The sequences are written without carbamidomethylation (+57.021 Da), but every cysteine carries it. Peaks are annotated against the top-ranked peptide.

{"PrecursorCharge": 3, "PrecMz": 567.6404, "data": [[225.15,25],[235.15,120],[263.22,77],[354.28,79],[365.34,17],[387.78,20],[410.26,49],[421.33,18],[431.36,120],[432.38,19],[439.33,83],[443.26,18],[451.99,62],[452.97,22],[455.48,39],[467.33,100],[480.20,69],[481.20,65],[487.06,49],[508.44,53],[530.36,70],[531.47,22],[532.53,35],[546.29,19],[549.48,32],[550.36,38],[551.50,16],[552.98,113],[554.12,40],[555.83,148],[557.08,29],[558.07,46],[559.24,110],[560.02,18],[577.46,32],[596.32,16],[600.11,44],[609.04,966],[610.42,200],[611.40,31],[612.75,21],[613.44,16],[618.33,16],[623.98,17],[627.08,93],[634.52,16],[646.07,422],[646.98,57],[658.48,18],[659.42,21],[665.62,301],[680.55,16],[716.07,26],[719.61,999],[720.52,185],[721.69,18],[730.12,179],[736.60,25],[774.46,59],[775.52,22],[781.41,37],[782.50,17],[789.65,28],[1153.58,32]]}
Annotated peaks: y4 at 431.36, y5 +V at 530.36, y6 +E at 659.42, y7 +D at 774.46, y8 2+ +K at 451.99, y9 2+ +L at 508.44, y11 2+ +SN at 609.04, y12 2+ +I at 665.62, y13 2+ +E at 730.12, b2-H2O at 225.15, b3-H2O at 354.28, b4-H2O at 467.33, b7-H2O at 781.41, b10-H2O at 1153.58, b11-H2O 2+ at 627.08, b13-H2O 2+ at 719.61, y4 isotope at 432.38, y5 isotope at 531.47, y7 isotope at 775.52, b7-H2O isotope at 782.50
Candidates: {"ELEISNLKDEVANVK": "very high"}
PTMs: none; Mass error: +0.1 ppm; Matched intensity: 57%; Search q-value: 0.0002; Observed mass: 1699.899 Da

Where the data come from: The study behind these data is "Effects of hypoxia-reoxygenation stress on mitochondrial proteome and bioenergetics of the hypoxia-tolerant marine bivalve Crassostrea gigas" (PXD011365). Taxonomy: Magallana gigas. Recorded for this sample: material: gill mitochondria; extract: phosphoprotein-enriched mitochondrial proteins. Proteolytic enzyme: trypsin. Expect fragment mass errors of up to 0.5 m/z.